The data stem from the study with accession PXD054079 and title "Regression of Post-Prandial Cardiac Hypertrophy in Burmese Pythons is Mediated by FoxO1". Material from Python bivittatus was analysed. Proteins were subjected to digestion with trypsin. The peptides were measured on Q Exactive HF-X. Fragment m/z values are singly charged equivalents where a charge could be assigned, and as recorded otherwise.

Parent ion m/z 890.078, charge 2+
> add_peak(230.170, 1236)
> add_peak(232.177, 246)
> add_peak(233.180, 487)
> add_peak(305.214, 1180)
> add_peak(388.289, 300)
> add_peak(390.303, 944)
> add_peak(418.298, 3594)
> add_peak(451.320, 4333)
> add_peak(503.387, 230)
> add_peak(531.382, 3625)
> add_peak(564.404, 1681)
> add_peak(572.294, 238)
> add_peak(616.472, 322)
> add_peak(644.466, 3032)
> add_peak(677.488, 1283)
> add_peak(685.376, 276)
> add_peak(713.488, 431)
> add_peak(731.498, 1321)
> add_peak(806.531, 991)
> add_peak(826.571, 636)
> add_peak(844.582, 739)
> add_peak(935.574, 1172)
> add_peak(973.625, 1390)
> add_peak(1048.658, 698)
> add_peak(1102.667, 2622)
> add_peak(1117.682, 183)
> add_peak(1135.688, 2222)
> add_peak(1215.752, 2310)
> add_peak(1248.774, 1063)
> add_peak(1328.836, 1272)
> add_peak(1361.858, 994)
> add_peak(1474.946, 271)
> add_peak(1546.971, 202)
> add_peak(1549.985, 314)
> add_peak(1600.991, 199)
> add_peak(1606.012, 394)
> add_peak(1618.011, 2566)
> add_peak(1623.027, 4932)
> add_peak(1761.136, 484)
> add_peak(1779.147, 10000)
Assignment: (tmtpro)-LLISLEELIK(tmtpro)
Posterior probability: 99%
Lower-ranked matches: none in contention
Theoretical neutral mass: 1778.1414 Da
Explained intensity: 80%
Bond coverage: 9 of 9
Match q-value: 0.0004
Organism: Python bivittatus
Order not fixed by the main ion series: none
Fragment annotation: 305.214 is tag ion | 390.303 is a1 | 418.298 is b1 | 451.320 is y1 | 503.387 is a2 | 531.382 is b2 | 564.404 is y2 | 616.472 is a3 | 644.466 is b3 | 677.488 is y3 | 713.488 is b4-18 | 731.498 is b4 | 806.531 is y4 | 826.571 is b5-18 | 844.582 is b5 | 935.574 is y5 | 973.625 is b6 | 1048.658 is y6 | 1102.667 is b7 | 1117.682 is y7-18 | 1135.688 is y7 | 1215.752 is b8 | 1248.774 is y8 | 1328.836 is b9 | 1361.858 is y9 | 1779.147 is parent